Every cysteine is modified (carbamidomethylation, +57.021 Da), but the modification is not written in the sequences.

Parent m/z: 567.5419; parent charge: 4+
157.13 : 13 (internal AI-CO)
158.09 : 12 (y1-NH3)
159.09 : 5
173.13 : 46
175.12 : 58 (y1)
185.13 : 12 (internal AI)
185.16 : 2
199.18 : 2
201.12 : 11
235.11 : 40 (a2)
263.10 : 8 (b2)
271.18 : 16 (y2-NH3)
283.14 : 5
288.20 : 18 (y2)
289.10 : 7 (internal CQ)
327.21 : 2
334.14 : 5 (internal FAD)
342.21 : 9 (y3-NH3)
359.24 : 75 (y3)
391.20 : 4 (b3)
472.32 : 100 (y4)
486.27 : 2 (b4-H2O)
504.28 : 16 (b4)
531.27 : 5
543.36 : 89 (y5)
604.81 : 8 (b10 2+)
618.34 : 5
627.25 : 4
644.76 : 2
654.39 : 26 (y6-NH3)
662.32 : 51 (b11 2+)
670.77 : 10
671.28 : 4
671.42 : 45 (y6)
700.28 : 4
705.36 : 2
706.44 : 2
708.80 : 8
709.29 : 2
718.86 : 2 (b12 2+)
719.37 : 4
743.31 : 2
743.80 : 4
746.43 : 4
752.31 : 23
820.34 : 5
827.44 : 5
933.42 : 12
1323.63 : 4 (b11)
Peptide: DFKINKDEFADLCQAIALR
Probability: 99%
Elemental formula: C100H159N27O31S; Intensity explained: 78%

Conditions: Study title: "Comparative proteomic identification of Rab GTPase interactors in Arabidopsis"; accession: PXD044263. Taxon: Arabidopsis thaliana. Sample details: strain: Col-0; material: roots; treatment: naphthyl acetic acid; dose: 5 µM; time: 3 days after treatment (17 days growth); medium: 0.3x Murashige and Skoog, 1% sucrose, liquid; extract: anti-GFP co-immunoprecipitation of crosslinked microsomes. The digesting enzyme was trypsin. MS/MS acquired on Q Exactive.